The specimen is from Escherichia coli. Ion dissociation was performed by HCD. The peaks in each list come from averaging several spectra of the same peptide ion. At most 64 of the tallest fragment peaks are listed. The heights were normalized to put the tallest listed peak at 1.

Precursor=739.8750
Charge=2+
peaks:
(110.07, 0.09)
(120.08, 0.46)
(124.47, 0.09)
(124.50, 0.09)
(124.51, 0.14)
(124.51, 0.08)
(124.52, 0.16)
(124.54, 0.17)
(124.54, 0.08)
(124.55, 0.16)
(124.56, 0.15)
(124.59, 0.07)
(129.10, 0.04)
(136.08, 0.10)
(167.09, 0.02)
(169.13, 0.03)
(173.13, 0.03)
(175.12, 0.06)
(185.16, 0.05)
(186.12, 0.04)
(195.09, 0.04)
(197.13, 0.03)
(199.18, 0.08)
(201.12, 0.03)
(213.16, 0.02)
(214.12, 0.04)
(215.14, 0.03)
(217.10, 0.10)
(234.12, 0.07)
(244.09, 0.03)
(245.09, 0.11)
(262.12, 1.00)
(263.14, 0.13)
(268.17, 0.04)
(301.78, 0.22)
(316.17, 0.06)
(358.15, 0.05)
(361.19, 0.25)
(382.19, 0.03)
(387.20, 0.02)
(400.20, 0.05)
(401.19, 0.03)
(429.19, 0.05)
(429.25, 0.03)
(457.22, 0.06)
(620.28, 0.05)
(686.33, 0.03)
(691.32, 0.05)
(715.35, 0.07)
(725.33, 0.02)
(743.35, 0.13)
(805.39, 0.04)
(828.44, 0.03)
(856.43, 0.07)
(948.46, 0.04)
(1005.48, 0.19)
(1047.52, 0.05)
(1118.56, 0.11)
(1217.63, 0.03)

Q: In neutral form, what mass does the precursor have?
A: (m/z − 1.00728) × 2 = 1477.735 Da.

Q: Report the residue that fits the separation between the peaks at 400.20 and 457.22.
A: Taking the difference yields 57.02, in agreement with glycine (G), residue mass 57.02.

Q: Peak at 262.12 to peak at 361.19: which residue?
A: The gap is 99.07, which matches valine (V), residue mass 99.07.

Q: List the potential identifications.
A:
1. FNVLGGSIAYGHPF, 0.99

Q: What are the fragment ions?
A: 263.14 -> y2 | 400.20 -> y3 | 457.22 -> y4 | 620.28 -> y5 | 691.32 -> y6 | 948.46 -> y9 | 1005.48 -> y10 | 1118.56 -> y11 | 1217.63 -> y12 | 262.12 -> b2 | 361.19 -> b3 | 382.19 -> y3-H2O | 245.09 -> b2-NH3 | 234.12 -> a2 | 167.09 -> int(GH-CO) | 173.13 -> int(SI-CO) | 185.16 -> int(VL-CO) | 186.12 -> int(NV-CO) | 195.09 -> int(GH) | 201.12 -> int(SI) | 213.16 -> int(VL) | 214.12 -> int(NV) | 358.15 -> int(YGH) | 429.19 -> int(AYGH) | 110.07 -> imm(H) | 120.08 -> imm(F) | 136.08 -> imm(Y) | 401.19 -> y3 iso1

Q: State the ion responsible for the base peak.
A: Ion b2 is the peak at m/z 262.12: the first 2 residues (FN), charge 1+.